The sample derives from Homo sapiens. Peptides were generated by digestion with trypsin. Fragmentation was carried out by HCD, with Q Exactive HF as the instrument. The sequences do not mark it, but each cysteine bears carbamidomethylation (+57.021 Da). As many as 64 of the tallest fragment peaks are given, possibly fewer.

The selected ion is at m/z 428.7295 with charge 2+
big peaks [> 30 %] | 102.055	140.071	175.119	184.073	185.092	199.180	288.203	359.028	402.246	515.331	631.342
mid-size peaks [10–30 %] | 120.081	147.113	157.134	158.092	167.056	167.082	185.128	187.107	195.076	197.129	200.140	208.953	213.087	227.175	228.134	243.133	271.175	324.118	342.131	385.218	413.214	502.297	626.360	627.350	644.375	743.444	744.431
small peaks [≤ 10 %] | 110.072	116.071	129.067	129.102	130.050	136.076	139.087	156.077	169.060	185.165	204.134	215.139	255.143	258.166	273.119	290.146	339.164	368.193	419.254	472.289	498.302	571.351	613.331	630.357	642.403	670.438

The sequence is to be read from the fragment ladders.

The precursor is at m/z 428.7295, its charge is 2+, and its neutral mass is 855.444 Da.

y ladder, read from the C-terminal end, beginning with water plus a proton (19.018):
y1 175.119: +156.101 = R
y2 288.203: +113.084 = L/I
y3 402.246: +114.043 = N
y4 515.331: +113.085 = L/I
y5 644.375: +129.044 = E
From: last y ion; to: whole peptide (MH+); difference: 212.08 = perhaps D + P (order unknown)

b ladder as read from the N-terminus, with a proton (1.007) as the base:
b2 213.087: +212.080 = perhaps D + P (order unknown)
b3 342.131: +129.044 = E

Together the steps give [gap 212.080]ELNLR, with each open stretch written as its mass. Read L as L or I.

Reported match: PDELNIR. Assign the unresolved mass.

Gap 212.080 -> PD (212.080)
The peptide's calculated mass is 855.445 Da.

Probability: 0.98
Interpreted peaks: 402.246: y3; 175.119: y1; 102.055: Imm-E; 515.331: y4; 288.203: y2; 185.092: a2; 195.076: b2-H2O; 626.360: y5-H2O; 213.087: b2; 324.118: b3-H2O; 385.218: y3-NH3; 644.375: y5; 342.131: b3; 200.140: internal LN-CO; 158.092: y1-NH3; 627.350: y5-NH3; 228.134: internal LN; 243.133: internal EL; 271.175: y2-NH3; 498.302: y4-NH3; 215.139: internal EL-CO; 258.166: y4^2